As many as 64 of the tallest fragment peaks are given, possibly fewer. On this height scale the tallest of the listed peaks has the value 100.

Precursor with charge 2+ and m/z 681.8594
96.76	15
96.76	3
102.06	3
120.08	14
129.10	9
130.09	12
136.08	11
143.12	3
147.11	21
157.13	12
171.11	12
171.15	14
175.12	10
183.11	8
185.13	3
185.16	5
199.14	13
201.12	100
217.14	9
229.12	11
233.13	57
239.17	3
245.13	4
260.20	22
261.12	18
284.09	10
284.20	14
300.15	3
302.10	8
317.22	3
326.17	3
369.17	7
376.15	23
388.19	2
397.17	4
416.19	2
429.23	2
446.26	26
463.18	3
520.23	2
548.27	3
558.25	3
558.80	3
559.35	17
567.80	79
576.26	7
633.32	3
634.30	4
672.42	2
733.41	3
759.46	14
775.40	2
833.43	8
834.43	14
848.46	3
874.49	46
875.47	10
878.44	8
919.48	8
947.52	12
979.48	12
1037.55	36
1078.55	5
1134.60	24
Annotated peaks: y1+ +K 147.11, y2+ +I 260.20, y4+ +GE 446.26, y5+ +I 559.35, y6+ +L 672.42, y7+ +S 759.46, y8+ +D 874.49, y9+ +Y 1037.55, y10+ +P 1134.60, y10++ 567.80, b2+ +DL 229.12, b3+ +P 326.17, y1-H2O+ 129.10, y1-NH3+ 130.09, y4-NH3+ 429.23, y10-H2O++ 558.80, a2+ 201.12, int. IG-CO 143.12, int. IG 171.11, int. PY-CO 233.13, int. PY 261.12, int. LIG 284.20, int. PYD 376.15, int. PYDS 463.18, int. PYDSL 576.26, immonium E 102.06, immonium Y 136.08
Candidates, best first:
1. DLPYDSLIGEIK (prob. 99%)
Modified residues: none; Chemical formula: C62H99N13O21; Theoretical neutral mass: 1361.7078 Da; Error: -2.6 ppm; Explained intensity: 70%; Bond coverage: 9 of 11; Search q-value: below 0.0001; From protein: Death domain-containing protein (TRIADDRAFT_61459, B3SB17); Measured neutral mass: 1361.704 Da

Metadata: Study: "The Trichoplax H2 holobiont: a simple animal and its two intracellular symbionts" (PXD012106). The specimen is from Trichoplax sp. H2. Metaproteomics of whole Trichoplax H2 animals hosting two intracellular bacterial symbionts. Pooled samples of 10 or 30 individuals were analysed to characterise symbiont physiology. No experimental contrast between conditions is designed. Sample details: material: whole animals. Proteins were proteolysed with trypsin. The mass spectrometer used was Q Exactive, with HCD as the fragmentation method.